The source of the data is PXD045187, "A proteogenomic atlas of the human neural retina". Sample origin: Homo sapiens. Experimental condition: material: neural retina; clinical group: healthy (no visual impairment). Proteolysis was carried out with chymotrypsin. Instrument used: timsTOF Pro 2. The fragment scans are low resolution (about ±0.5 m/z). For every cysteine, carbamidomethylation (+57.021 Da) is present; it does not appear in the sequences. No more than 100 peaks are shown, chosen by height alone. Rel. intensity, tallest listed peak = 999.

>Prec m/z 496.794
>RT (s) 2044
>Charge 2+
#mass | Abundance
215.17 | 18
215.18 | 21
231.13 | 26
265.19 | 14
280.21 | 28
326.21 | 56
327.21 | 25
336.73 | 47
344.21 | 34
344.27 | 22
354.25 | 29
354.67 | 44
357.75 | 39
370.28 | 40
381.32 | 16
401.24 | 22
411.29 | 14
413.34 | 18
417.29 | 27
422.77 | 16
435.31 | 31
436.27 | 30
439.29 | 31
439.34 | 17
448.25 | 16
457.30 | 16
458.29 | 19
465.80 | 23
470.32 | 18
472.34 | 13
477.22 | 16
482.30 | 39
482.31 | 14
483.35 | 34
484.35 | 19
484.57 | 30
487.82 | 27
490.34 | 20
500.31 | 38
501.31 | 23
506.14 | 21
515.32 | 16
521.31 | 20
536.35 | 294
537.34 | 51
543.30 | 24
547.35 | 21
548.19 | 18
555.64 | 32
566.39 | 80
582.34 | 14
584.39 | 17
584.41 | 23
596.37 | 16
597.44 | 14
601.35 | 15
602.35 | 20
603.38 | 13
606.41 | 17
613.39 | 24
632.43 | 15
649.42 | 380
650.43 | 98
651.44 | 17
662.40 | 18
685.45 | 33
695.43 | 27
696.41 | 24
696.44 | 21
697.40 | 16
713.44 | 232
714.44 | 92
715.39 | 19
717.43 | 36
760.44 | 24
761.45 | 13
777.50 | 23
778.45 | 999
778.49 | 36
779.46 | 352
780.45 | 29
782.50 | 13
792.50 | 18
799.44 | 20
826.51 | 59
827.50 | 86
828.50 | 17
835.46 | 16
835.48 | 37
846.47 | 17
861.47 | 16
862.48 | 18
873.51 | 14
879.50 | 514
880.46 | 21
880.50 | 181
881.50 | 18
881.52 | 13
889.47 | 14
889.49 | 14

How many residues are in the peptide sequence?
8 residues long.

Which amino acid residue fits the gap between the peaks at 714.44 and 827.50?
The separation is 113.06, consistent with leucine or isoleucine (L/I) at residue mass 113.08.

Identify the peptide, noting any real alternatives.
LTELTRLF
Estimated confidence: fairly high, 90%

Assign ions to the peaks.
y6	778.45
y7	879.50
y5	649.42
y4	536.35
y5 iso1	650.43
b6	714.44
b7	827.50
b3-H2O	326.21
y4 iso1	537.34
b3	344.21
y3	435.31
b4-H2O	439.29
y3-H2O	417.29
y6-H2O	760.44
b2	215.18
y7 iso1	880.46
b6 iso1	715.39
b7 iso1	828.50